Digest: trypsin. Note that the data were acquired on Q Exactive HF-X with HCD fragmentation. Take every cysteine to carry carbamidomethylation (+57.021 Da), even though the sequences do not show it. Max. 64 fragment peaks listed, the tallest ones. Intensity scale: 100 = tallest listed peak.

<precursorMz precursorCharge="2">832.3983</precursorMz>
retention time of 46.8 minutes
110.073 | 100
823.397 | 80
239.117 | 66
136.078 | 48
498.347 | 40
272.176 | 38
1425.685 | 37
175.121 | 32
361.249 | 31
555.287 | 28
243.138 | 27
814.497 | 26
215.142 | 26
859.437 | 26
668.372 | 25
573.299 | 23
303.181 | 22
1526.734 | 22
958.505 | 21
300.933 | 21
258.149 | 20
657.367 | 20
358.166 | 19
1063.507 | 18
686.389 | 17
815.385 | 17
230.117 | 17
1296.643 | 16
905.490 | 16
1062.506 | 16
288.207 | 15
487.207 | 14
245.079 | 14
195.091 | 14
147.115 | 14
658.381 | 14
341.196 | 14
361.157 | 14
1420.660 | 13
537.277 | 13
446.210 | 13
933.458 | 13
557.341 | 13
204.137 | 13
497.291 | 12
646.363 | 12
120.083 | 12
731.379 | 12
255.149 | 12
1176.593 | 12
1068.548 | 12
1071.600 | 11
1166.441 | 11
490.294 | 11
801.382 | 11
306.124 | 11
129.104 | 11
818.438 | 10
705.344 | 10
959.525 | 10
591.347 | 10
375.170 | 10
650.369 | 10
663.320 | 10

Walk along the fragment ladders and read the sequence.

Converting the precursor at m/z 832.3983 (2+) to neutral mass gives 1662.782 Da.

Series: y; read from: C-terminus; start: water plus a proton (19.018):
y1 175.121: +156.103 = R
y2 272.176: +97.055 = P
y4 498.347: +226.171 = tentatively L/I + L/I
y(n) 905.490: +407.143 = a gap of unknown composition
y(n) 1068.548: +163.058 = Y
y(n) 1296.643: +228.095 = perhaps D + L/I, or E + V, or M + P, or N + N (order unknown)
y(n) 1425.685: +129.042 = E
y(n) 1526.734: +101.049 = T
MH+ exceeds the last y ion by 137.06, corresponding to H

These singly charged ions give only part of the sequence: HTE{228.095}Y{407.143}{226.171}PR.

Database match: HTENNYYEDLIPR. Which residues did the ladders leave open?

The gap of 228.095 is NN, calculated 228.086.
The gap of 407.143 is YED, calculated 407.133.
The gap of 226.171 is LI, calculated 226.168.
The whole peptide comes to 1662.764 Da, against 1662.782 measured.

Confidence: high, 99%
Annotation: 110.073: imm H, 136.078: imm Y, 175.121: y1, 239.117: b2, 255.149: y2-NH3, 272.176: y2, 358.166: EDL internal, 498.347: y4, 823.397: p-H2O²⁺, 905.490: y7, 1068.548: y8, 1296.643: y10, 1425.685: y11, 1526.734: y12
Probable co-eluting peptide: SNDQM[Oxidation]LVQDVNDLR/2 at m/z 831.90, with 288.207: y2, 731.379: y6, 859.437: y7, 958.505: y8, 1071.600: y9